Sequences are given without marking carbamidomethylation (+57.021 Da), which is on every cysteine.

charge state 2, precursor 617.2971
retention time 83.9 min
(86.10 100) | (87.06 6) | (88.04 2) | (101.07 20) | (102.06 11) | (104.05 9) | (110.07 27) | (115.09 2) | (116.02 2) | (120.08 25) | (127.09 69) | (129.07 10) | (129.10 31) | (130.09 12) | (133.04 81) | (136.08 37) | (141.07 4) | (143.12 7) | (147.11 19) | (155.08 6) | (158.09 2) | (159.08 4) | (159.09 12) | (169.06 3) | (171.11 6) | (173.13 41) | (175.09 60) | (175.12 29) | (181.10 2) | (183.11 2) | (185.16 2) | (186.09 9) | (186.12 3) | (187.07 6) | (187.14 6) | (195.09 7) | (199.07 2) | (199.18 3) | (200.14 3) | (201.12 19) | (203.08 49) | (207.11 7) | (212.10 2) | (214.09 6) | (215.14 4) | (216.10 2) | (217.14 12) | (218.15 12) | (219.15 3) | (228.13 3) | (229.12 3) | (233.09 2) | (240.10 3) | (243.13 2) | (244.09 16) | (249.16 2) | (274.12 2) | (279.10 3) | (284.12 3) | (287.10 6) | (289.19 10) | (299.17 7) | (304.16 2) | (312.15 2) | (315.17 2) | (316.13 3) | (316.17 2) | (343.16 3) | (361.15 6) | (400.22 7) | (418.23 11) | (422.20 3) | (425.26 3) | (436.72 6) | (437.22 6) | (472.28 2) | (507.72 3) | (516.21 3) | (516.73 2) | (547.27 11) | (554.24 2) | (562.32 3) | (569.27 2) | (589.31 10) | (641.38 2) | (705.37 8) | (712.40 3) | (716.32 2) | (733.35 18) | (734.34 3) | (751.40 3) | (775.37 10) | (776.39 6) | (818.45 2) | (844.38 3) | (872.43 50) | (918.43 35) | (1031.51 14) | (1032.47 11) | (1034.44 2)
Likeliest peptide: AMLGQWEEAAK - 90%
Mods: none
Molecular formula: C54H84N14O17S
Calculated mass: 1232.5860 Da
Backbone bonds with an ion: 8 of 10
Neutral mass: 1232.580 Da
Residues the ladder does not order: A1-M2, G4-Q5
Matched peaks: 86.10 -> imm L/I | 101.07 -> imm Q | 102.06 -> imm E | 104.05 -> imm M | 129.10 -> y1-H2O | 130.09 -> y1-NH3 | 147.11 -> y1 | 159.09 -> imm W | 175.09 -> a2 | 200.14 -> y2-H2O | 201.12 -> y2-NH3 | 203.08 -> b2 | 218.15 -> y2 | 289.19 -> y3 | 299.17 -> internal-LGQ | 316.17 -> b3 | 400.22 -> y4-H2O | 418.23 -> y4 | 422.20 -> y7-H2O(2+) | 516.21 -> internal-WEEA | 547.27 -> y5 | 716.32 -> y6-NH3 | 733.35 -> y6 | 844.38 -> y7-NH3 | 918.43 -> y8 | 1031.51 -> y9

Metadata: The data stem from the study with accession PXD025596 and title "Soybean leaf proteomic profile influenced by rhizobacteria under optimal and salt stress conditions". Species sampled: Glycine max. Soybean seeds were inoculated with the rhizobacteria Rhizobium sp. SL42, Hydrogenophaga sp. SL48, or both, with or without Bradyrhizobium japonicum, and grown under optimal or 150 mM NaCl conditions. Leaf proteomes were compared between inoculated and control plants to study growth promotion and salt stress responses. Recorded for this sample: material: leaf; setting: growth chamber, vermiculite; time: 28 days after planting. For digestion, trypsin was used. Instrument = Q Exactive HF.